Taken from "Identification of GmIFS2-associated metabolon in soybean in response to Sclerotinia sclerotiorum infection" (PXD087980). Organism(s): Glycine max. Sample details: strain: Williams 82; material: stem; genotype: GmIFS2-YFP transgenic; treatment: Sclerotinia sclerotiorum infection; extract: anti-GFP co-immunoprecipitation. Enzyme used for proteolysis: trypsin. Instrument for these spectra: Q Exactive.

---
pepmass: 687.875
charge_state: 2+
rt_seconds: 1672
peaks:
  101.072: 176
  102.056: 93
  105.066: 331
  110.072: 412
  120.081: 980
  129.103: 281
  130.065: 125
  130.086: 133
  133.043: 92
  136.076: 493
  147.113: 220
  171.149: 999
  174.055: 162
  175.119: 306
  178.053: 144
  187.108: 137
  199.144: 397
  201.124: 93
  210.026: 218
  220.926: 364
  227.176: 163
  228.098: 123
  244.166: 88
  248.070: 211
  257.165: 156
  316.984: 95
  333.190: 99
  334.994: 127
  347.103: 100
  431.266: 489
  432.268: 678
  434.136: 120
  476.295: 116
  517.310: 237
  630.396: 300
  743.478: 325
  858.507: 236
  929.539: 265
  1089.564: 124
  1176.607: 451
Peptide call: VVSC(cam)ADILALSAR 0.99
Chemical formula: C58H103N17O19S
Theoretical neutral mass: 1373.7337 Da
Intensity explained: 38%
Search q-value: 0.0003
Protein: Peroxidase (LOC100793973, A0A0R0GIU4)
Position in protein: 125-137
Taxon: Glycine max
Precursor neutral mass: 1373.735 Da
What each peak is: {"immonium C(cam)": 133.043, "a2": 171.149, "y1": 175.119, "b2": 199.144, "y3": 333.190, "int C(cam)AD": 347.103, "int SC(cam)AD": 434.136, "y5": 517.310, "y6": 630.396, "y7": 743.478, "y8": 858.507, "y9": 929.539, "y10": 1089.564, "y11": 1176.607}